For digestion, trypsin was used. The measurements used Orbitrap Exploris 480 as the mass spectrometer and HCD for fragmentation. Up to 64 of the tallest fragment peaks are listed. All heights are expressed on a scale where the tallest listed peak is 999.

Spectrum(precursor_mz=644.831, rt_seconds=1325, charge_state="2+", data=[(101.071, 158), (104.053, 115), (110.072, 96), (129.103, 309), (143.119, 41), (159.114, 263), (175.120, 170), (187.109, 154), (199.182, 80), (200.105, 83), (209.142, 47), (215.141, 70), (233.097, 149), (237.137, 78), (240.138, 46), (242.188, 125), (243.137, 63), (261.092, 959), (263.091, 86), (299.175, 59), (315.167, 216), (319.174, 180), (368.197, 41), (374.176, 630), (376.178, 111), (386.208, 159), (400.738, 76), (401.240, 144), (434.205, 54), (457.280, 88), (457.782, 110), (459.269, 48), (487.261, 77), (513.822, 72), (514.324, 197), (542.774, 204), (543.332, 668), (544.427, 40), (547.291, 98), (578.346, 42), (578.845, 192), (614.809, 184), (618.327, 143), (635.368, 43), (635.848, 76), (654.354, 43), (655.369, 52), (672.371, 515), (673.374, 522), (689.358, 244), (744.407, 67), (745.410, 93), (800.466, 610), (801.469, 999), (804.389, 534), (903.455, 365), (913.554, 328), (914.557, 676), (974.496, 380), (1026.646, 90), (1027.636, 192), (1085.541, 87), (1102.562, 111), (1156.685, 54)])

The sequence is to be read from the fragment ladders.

The precursor at m/z 644.831, charge 2+, has a neutral mass of 1287.647 Da.

For the y series, read from the C-terminus and start from water plus a proton (19.018):
y1 175.120: +156.102 = R
y3 319.174: +144.054 = a gap, perhaps G + S
y4 434.205: +115.031 = possibly D
y5 547.291: +113.086 = L/I
y6 618.327: +71.036 = A
y7 689.358: +71.031 = A
y8 804.389: +115.031 = D
y9 903.455: +99.066 = V
y10 974.496: +71.041 = A
y11 1102.562: +128.066 = Q
What is left from the last y ion to MH+: 186.09 = a gap, perhaps W, or S + V

From the N-terminus, the b series, with one proton (1.007) as its origin:
b2 187.109: +186.102 = a gap, perhaps S + V
b3 315.167: +128.058 = Q
b4 386.208: +71.041 = A

From these steps alone: [186.102]QAVDAAL[115.031][144.054]R. Read L as L or I.

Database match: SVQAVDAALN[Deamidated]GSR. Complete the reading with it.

186.102: SV, 186.100 by calculation
115.031: N[Deamidated], 115.027 by calculation
144.054: GS, 144.053 by calculation
Total: 1287.642 Da calculated, 1287.647 Da from the precursor.

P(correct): 0.99
Peak identities: {"imm Q": 101.07, "a2": 159.11, "y1": 175.12, "b2": 187.11, "internal VQA": 299.18, "b3": 315.17, "y3": 319.17, "b4-H2O": 368.20, "b4": 386.21, "y4": 434.21, "y11-H2O++": 542.77, "y5": 547.29, "y6": 618.33, "y7": 689.36, "y8": 804.39, "y9": 903.46, "y10": 974.50, "y11-NH3": 1085.54, "y11": 1102.56}